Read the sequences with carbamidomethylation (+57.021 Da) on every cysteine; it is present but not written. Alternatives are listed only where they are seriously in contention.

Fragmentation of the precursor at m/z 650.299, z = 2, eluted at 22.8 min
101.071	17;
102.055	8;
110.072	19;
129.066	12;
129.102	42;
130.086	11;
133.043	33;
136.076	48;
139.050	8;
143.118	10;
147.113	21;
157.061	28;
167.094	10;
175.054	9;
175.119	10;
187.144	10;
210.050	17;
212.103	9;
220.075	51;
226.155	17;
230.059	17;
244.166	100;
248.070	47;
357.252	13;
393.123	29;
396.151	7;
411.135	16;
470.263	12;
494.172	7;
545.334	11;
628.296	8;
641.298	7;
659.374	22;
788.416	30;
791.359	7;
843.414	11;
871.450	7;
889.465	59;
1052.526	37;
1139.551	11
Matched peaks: y2 at 244.166, y8 at 889.465, a2 at 220.075, immonium Y at 136.076, b2 at 248.070, y1-H2O at 129.102, y9 at 1052.526, a1 at 133.043, y7 at 788.416, b3-H2O at 393.123, y6 at 659.374, y1 at 147.113, y2-H2O at 226.155, b2-H2O at 230.059, b3 at 411.135, y3 at 357.252, y10 at 1139.551, y1-NH3 at 130.086, y5 at 545.334, immonium E at 102.055, parent-H2O^2 at 641.298, y8-H2O at 871.450, b4-H2O at 494.172
Possible peptides:
#1 CSYTENSTLPK (confidence 99%)
PTMs: only the fixed ones | Molecular formula: C54H86N14O21S | Calculated monoisotopic mass: 1298.5813 Da | Share of listed intensity explained: 76% | Bonds covered: 9 of 10 | Precursor neutral mass: 1298.583 Da

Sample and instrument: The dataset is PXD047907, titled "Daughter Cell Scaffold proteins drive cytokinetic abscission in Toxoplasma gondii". Organism(s): Toxoplasma gondii GT1. The sample: material: tachyzoites. Enzyme: trypsin. Instrument used: Q Exactive.